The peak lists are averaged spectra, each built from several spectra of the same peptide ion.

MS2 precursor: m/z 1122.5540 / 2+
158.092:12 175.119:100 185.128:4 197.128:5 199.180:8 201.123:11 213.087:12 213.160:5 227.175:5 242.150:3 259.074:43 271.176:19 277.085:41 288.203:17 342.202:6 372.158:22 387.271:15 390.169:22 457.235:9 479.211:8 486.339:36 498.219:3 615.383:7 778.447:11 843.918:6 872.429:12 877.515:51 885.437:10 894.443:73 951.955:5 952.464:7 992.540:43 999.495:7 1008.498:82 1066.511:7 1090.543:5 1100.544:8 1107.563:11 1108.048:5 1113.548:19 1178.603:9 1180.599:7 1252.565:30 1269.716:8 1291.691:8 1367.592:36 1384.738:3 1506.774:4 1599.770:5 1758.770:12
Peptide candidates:
1) LDLDTASSQLADDVYEVVLR, carrying a sodium ion in place of a proton (+21.982 Da) at an undetermined site 0.99
Protein: Protein-export protein SecB (secB, P0AG86)
Location: 42-61
Taxon: Escherichia coli
Marked peaks: y1-NH3 at 158.09; y1 at 175.12; int LA at 185.13; a2 at 201.12; int VL at 213.16; int QL at 242.15; y2-NH3 at 271.18; y2 at 288.20; b3 at 342.20; y3 at 387.27; b4 at 479.21; y4 at 486.34; y5 at 615.38; y6 at 778.45; y7 at 877.52; y17 2+ at 951.96; y17 2+ iso1 at 952.46; y8 at 992.54; y18-H2O 2+ at 999.50; y18 2+ at 1008.50; b10 at 1066.51; y9-NH3 at 1090.54; y9 at 1107.56; p-H2O 2+ at 1113.55; y10 at 1178.60; b12 at 1252.57; y11 at 1291.69; b13 at 1367.59; y13 at 1506.77; b16 at 1758.77

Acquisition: Organism of origin: Escherichia coli. Acquired with HCD fragmentation.